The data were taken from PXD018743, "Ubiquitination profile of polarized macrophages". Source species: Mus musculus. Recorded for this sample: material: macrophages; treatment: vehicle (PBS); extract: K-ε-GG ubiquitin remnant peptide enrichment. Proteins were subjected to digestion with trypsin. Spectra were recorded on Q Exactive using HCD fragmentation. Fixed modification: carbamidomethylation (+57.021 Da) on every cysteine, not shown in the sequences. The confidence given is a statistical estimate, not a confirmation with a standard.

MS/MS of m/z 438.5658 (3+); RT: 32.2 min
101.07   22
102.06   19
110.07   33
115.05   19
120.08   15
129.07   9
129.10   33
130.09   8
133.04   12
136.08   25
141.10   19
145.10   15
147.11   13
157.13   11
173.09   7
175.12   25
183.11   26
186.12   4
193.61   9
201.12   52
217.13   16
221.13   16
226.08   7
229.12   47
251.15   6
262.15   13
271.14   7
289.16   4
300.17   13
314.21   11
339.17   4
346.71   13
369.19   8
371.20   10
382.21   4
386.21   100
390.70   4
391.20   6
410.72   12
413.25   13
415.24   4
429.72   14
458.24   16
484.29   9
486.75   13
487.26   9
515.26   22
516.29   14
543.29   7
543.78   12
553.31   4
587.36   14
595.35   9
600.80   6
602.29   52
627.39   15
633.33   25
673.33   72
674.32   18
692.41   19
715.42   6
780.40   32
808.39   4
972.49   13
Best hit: IDLGK[+114.0429]ASEPNR
Match probability: 99%
Intensity explained: 48%
Backbone bonds with an ion: 10 of 10
Protein: Vacuolar protein sorting-associated protein 18 homolog (Vps18, Q8R307)
Position in protein: 79-89
Precursor neutral mass: 1312.676 Da
Order taken from the database: none
Peak annotations:
y3 386.21
y6 673.33
y5 602.29
a2 201.12
b2 229.12
y1 175.12
y4 515.26
immonium E 102.06
y7++ 458.24
y8 972.49
y8++ 486.75
int. GK[+114.0429] 300.17
int. LGK[+114.0429] 413.25
a3 314.21
int. GK[+114.0429]A 371.20
y3++ 193.61
int. LGK[+114.0429]A 484.29
y3-NH3 369.19
y9++ 543.29
y10++ 600.80
y2 289.16